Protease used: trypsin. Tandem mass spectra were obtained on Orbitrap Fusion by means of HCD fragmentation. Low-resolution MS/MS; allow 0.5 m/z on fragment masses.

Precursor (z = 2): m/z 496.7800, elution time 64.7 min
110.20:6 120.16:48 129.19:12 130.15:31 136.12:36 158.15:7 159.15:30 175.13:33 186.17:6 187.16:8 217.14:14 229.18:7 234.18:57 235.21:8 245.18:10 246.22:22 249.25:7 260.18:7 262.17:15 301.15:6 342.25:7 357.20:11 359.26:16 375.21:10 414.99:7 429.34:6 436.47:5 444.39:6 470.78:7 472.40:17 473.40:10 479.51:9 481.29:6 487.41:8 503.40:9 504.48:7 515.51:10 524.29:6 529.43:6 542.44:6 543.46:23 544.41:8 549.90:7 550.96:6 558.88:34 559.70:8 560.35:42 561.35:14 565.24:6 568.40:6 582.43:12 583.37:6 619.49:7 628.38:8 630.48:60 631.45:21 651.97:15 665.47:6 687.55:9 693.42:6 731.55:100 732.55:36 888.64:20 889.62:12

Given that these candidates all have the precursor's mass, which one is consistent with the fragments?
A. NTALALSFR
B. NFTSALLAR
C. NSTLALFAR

B: NFTSALLAR.

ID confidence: 99%
Labelled peaks: y1 (175.13), y2 (246.22), y3 (359.26), y4 (472.40), y5 (543.46), y6 (630.48), y7 (731.55), b2 (262.17), y1-NH3 (158.15), y2-NH3 (229.18), y3-NH3 (342.25), b2-NH3 (245.18), a2 (234.18), immonium F (120.16), y5 isotope (544.41), y6 isotope (631.45), y7 isotope (732.55)